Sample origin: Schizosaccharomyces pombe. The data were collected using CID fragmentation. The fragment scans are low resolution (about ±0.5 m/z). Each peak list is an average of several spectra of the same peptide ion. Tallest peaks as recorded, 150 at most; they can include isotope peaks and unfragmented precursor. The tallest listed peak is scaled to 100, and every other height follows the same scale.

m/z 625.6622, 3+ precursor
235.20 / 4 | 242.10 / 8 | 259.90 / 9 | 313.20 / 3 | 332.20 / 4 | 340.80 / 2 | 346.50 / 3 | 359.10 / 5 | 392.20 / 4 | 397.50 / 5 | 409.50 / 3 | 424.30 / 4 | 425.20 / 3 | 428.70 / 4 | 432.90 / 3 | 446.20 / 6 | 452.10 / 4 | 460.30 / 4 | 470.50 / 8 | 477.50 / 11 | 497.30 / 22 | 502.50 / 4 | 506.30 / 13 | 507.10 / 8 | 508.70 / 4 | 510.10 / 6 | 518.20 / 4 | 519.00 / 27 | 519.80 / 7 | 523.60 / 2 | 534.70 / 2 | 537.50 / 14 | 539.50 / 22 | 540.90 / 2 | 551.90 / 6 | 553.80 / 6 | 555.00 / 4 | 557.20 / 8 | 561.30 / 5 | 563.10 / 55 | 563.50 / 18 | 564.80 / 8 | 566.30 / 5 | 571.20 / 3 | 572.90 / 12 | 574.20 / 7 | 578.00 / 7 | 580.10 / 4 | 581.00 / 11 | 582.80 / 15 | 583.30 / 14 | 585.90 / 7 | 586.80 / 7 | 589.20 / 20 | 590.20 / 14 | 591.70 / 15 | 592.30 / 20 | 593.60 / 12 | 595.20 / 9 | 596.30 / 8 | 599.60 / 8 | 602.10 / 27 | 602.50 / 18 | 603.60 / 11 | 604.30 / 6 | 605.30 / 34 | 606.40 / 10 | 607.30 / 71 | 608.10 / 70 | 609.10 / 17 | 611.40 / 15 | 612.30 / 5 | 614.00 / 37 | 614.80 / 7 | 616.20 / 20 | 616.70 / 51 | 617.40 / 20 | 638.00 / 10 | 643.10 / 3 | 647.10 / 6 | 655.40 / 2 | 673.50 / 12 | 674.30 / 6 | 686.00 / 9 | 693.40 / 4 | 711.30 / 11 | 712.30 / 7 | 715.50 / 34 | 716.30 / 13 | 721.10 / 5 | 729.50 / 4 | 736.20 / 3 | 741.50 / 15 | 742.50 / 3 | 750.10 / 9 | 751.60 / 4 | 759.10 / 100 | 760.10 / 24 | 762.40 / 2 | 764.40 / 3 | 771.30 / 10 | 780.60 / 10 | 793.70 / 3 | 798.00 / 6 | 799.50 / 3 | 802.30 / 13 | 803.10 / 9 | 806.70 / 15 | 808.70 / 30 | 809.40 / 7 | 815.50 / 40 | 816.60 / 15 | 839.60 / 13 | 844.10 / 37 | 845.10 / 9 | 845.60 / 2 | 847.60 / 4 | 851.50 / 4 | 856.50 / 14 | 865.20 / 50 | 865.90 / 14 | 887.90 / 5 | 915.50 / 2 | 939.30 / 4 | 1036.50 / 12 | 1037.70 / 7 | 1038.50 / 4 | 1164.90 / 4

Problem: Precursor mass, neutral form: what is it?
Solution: The neutral mass is 1873.965 Da, from (m/z − 1.00728) × 3.

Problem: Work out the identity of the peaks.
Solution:
ion	m/z
y6	602.50
y7	673.50
y8	802.30
y10	1036.50
y10++	519.00
y11++	582.80
y13++	715.50
y13+++	477.50
y14++	759.10
y15++	808.70
y15+++	539.50
y16++	844.10
y16+++	563.10
b4	359.10
b5	446.20
b6	583.30
b7	711.30
b8	839.60
b10++	537.50
b13++	686.00
b16++	815.50
b17++	865.20
y7-H2O	655.40
b3-H2O	242.10
y10 13C	1037.70

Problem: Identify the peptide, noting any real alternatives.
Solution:
  TSAVSHQKPHEAPSTAVK | near certain

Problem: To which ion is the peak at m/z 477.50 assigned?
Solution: m/z 477.50 is y13+++: the last 13 residues (HQKPHEAPSTAVK), charge 3+.